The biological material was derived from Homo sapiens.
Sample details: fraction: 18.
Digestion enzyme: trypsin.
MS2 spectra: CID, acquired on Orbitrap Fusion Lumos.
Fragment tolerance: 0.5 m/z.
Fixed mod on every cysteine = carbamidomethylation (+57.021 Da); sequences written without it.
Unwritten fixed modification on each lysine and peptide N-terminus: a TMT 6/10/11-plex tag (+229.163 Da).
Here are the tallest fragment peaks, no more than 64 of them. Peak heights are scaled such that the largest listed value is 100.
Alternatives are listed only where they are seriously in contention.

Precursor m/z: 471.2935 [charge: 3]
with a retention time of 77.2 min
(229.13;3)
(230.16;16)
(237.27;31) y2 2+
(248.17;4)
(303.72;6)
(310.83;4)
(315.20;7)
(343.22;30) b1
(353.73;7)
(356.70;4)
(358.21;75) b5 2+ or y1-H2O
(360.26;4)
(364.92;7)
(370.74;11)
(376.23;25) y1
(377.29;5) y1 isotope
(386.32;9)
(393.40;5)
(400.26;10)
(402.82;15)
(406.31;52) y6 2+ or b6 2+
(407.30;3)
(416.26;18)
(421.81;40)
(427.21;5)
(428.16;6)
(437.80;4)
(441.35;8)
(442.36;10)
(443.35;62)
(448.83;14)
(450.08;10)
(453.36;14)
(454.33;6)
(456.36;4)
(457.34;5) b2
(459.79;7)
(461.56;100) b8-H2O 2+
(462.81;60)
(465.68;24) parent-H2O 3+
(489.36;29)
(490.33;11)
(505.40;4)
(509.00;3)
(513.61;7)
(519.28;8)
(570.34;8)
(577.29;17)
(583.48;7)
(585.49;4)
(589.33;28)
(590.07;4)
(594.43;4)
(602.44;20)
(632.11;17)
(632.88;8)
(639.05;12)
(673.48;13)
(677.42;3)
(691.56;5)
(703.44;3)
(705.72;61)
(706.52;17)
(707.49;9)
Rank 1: INGSIPAGPK (60%)
Precursor neutral mass: 1410.859 Da